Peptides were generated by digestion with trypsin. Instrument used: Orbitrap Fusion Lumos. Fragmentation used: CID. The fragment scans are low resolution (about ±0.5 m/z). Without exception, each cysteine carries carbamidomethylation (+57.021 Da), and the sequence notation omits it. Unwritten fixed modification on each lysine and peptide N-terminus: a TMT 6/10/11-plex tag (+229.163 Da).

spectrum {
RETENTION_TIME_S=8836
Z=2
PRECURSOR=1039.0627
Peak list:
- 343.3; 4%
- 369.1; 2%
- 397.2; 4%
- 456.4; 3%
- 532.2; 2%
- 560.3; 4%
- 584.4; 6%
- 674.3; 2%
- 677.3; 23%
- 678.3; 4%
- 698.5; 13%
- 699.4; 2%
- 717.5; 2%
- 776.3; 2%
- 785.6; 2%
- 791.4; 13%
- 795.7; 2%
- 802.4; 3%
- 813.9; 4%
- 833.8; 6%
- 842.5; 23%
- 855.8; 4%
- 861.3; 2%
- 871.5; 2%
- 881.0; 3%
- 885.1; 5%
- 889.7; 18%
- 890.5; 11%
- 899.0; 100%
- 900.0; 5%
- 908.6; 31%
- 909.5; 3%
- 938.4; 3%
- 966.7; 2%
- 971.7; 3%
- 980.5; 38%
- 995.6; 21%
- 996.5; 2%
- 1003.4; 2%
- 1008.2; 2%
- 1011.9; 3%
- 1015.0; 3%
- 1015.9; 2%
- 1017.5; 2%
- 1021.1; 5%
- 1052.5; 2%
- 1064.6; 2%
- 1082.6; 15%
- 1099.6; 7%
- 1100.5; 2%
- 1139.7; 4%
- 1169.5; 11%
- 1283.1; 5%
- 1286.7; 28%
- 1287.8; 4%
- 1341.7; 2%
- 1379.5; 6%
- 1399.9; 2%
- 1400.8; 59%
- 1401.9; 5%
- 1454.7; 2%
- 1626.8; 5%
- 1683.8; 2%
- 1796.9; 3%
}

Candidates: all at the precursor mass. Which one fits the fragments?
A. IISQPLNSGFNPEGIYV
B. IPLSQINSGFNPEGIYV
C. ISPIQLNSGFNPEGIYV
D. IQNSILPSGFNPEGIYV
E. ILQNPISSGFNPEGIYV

E: ILQNPISSGFNPEGIYV.

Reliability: secure, 99%
Peak identities: {"343.3": "b1", "456.4": "b2", "584.4": "b3", "677.3": "y6", "678.3": "y6 isotope", "698.5": "b4", "699.4": "b4 isotope", "791.4": "y7", "908.6": "b6", "909.5": "b6 isotope", "938.4": "y8", "995.6": "b7 or y9", "1082.6": "y10", "1139.7": "b9", "1169.5": "y11", "1286.7": "b10", "1287.8": "b10 isotope", "1400.8": "b11", "1401.9": "b11 isotope", "1626.8": "b13", "1683.8": "b14", "1796.9": "b15"}